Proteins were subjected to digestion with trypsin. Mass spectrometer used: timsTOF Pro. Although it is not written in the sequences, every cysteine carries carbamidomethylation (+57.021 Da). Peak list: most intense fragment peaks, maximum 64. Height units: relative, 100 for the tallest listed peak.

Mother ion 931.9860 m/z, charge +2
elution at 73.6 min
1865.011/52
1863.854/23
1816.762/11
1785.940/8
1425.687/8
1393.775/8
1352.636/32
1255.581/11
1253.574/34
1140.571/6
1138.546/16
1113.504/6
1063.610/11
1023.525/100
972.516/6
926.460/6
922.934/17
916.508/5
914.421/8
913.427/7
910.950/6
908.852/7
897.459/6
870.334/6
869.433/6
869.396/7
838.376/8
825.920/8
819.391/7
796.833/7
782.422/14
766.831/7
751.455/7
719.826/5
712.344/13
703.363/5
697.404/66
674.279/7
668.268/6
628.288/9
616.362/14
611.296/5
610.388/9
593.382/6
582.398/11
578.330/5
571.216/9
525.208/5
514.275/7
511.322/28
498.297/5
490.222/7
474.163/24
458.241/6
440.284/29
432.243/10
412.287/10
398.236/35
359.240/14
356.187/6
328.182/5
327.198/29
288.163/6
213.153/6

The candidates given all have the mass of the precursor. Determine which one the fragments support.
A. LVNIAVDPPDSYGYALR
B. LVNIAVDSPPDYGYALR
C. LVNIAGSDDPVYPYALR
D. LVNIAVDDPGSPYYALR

Answer: D

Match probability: 0.99
Explained peaks:
327.198  b3
359.240  y3
398.236  int VNIA
412.287  a4
440.284  b4
511.322  b5
582.398  a6
610.388  b6
712.344  y13^2+
782.422  y6
825.920  y15^2+
926.460  y8
1023.525  y9
1138.546  y10
1253.574  y11
1352.636  y12